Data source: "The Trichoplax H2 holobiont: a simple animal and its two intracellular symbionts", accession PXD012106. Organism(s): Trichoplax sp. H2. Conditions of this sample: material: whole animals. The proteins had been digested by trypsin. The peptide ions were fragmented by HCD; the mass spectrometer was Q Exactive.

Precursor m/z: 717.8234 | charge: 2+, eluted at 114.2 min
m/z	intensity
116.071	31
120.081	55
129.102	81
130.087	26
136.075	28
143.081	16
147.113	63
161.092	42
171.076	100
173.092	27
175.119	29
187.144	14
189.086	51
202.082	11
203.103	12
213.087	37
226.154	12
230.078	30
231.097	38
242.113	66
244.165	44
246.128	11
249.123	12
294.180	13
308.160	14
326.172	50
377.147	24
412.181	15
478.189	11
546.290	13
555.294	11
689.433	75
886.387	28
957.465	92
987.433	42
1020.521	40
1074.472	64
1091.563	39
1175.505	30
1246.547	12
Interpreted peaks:
147.113: y1 +K
294.180: y2 +F
555.294: y4 +NF
886.387: y7 +SED
987.433: y8 +T
1074.472: y9 +S
1175.505: y10 +T
1246.547: y11 +A
189.086: b2 +ST
129.102: y1-H2O
130.087: y1-NH3
171.076: b2-H2O
242.113: b3-H2O
161.092: a2
173.092: int TA
202.082: int DN-CO
230.078: int DN
377.147: int DNF
120.081: immonium F
Best candidate: STATSTSEDNFFK
How sure: firm, 99%
Theoretical neutral mass: 1433.6311 Da | Explained intensity: 55% | Bonds covered: 8 of 12 | From protein: Uncharacterized protein (TRIADDRAFT_63107, B3RU87) | Position in protein: 2-14 | Order not shown by the fragments: S1-T2, S7-D9, N10-F11